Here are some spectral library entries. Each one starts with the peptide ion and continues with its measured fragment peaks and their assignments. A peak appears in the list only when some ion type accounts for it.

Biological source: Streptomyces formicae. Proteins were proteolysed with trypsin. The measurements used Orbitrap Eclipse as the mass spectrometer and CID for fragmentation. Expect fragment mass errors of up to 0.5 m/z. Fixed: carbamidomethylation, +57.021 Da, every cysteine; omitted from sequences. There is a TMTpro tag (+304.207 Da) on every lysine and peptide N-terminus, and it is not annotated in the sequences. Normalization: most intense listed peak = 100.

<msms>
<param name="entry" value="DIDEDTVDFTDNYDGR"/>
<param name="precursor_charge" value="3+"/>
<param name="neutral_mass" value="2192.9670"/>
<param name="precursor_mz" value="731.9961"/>
<mz>497.25 533.33 601.24 604.28 648.35 677.93 709.24 739.32 777.39 840.35 841.24 924.40 975.44 987.49 993.50 1092.61 1102.50 1103.41 1201.60 1207.55</mz>
<rel_int>83 20 34 21 24 49 27 52 42 100 24 30 27 41 53 35 80 34 23 23</rel_int>
<label>"b6(2+)" "b2" "y10(2+)" "b8(2+)" "b3" "b9(2+)" "y12(2+)" "y6" "b4" "y7" "y7 M+1" "b13(2+)" "b6-18" "y8" "b6" "b7" "y9" "y9 M+1" "y10" "b8"</label>
</msms>
Confidence: confident

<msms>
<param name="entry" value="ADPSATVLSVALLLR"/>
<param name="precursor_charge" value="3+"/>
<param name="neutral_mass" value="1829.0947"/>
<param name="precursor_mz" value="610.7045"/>
<mz>288.24 401.30 464.75 473.72 514.44 530.35 564.83 573.80 585.41 658.98 684.46 715.37 771.54 771.99 828.43 884.65 885.55</mz>
<rel_int>40 38 90 48 47 41 34 28 64 96 24 67 32 100 30 45 15</rel_int>
<label>"y2" "y3" "b7-18(2+)" "b7(2+)" "y4" "b8(2+)" "b9-18(2+)" "b9(2+)" "y5" "b11(2+)" "y6" "b12(2+)" "y7" "b13(2+)" "b14(2+)" "y8" "y8 M+1"</label>
</msms>
Confidence: confident

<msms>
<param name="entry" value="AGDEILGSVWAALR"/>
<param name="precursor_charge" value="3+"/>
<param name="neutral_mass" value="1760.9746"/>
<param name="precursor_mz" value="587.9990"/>
<mz>288.25 359.17 430.26 480.76 515.28 524.33 564.82 573.82 616.36 667.33 677.35 702.88 738.36 790.40 791.43 794.93 802.49 859.53</mz>
<rel_int>26 23 29 22 19 15 100 15 84 24 27 44 49 49 24 19 14 41</rel_int>
<label>"y2" "y3" "y4" "b7(2+)" "b8-18(2+)" "b8(2+)" "b9-18(2+)" "b9(2+)" "y5" "b10(2+)" "b4" "b11(2+)" "b12(2+)" "b5" "b5 M+1" "b13(2+)" "y7" "y8"</label>
</msms>
Confidence: confident

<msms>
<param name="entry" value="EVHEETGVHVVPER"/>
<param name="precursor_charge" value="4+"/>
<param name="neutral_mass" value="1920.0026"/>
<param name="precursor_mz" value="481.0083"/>
<mz>335.68 400.25 401.21 402.16 434.25 435.23 441.77 463.88 496.87 500.27 501.32 507.91 533.34 543.79 561.77 593.30 599.37 600.34 626.30 661.87</mz>
<rel_int>9 6 28 5 26 5 100 8 61 24 7 11 10 10 6 21 20 6 18 18</rel_int>
<label>"b3(2+)" "b4(2+)" "y3" "y3 M+1" "b1" "b1 M+1" "b9(3+)" "y12(3+)" "y13(3+)" "y4" "y4 M+1" "b11(3+)" "b2" "b7(2+)" "y10(2+)" "b8(2+)" "y5" "y5 M+1" "y11(2+)" "b9(2+)"</label>
</msms>
Confidence: confident